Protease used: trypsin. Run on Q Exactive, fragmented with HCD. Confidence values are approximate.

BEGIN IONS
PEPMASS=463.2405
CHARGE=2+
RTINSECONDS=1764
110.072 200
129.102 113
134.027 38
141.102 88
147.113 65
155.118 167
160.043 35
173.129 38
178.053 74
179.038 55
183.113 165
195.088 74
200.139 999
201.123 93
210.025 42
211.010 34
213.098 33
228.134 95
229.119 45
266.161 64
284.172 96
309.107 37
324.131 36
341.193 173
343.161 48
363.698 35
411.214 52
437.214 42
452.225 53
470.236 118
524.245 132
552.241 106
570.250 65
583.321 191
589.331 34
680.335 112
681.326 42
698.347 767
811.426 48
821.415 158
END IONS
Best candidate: NIDLEGHK
Conf.: almost certain, 99%
Lower-ranked matches: n/a
Chemical formula: C39H64N12O14 | Monoisotopic mass: 924.4665 Da | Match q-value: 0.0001
Identified fragments:
147.113  y1+
284.172  y2+
341.193  y3+
470.236  y4+
583.321  y5+
698.347  y6+
811.426  y7+
228.134  b2+
343.161  b3+
129.102  y1-H2O+
266.161  y2-H2O+
452.225  y4-H2O+
680.335  y6-H2O+
681.326  y6-NH3+
200.139  a2+
195.088  int. GH
201.123  int. ID-CO
229.119  int. ID
324.131  int. EGH
437.214  int. LEGH
110.072  immonium H